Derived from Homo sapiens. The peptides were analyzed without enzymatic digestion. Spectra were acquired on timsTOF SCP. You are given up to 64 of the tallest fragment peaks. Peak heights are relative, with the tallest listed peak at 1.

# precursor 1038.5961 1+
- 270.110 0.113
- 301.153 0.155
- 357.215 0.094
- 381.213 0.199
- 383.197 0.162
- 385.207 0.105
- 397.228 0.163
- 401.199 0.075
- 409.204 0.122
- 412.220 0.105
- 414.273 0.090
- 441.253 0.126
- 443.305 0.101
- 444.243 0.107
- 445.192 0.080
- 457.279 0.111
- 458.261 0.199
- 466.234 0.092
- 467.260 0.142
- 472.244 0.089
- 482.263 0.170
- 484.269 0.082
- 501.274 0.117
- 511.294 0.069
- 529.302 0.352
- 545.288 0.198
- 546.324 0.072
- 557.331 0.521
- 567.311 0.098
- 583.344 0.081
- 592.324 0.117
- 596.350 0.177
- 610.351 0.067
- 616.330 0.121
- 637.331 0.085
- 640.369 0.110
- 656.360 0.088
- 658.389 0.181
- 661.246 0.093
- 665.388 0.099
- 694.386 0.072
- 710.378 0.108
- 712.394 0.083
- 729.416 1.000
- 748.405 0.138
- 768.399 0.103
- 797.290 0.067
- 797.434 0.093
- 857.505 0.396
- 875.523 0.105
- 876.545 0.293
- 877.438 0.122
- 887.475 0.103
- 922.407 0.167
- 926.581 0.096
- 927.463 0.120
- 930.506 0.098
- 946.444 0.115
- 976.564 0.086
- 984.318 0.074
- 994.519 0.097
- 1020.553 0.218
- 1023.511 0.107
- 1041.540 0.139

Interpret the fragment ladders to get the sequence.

The 1+ precursor ion, m/z 1038.5961, has neutral mass 1037.589 Da.

Stepping through the y ions from the C-terminus, beginning from water plus a proton (19.018):
y? 381.213: +362.195 = an unresolved gap
y? 482.263: +101.050 = T
y? 710.378: +228.115 = a gap consistent with D + L/I, or E + V
Remainder from the last y ion to MH+: 328.22 = an unresolved gap

b fragments, read from the N-terminus, starting with one proton (1.007):
b? 444.243: +443.236 = an unresolved gap
b? 557.331: +113.088 = L/I
b? 658.389: +101.058 = T
b? 729.416: +71.027 = A
b? 857.505: +128.089 = K
Last b ion to MH+ minus water: 163.08 = Y

From b 444.243, y 710.378 and the neutral mass: 115.02 = D

The steps fix {328.22}DLTAKY, where a mass stands for residues that they leave open. L = Leu or Ile.

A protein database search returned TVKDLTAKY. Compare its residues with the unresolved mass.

TVK weighs 328.211, for the gap of 328.22.
Total: 1037.576 Da calculated, 1037.589 Da from the precursor.

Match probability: 99%
Identified fragments: 729.416 [b7], 557.331 [b5], 857.505 [b8], 1020.553 [precursor-H2O], 381.213 [y3], 458.261 [internal-KDLT], 658.389 [b6], 482.263 [y4], 640.369 [b6-H2O], 710.378 [y6], 444.243 [b4], 357.215 [internal-KDL], 414.273 [internal-LTAK], 712.394 [b7-NH3], 401.199 [internal-DLTA]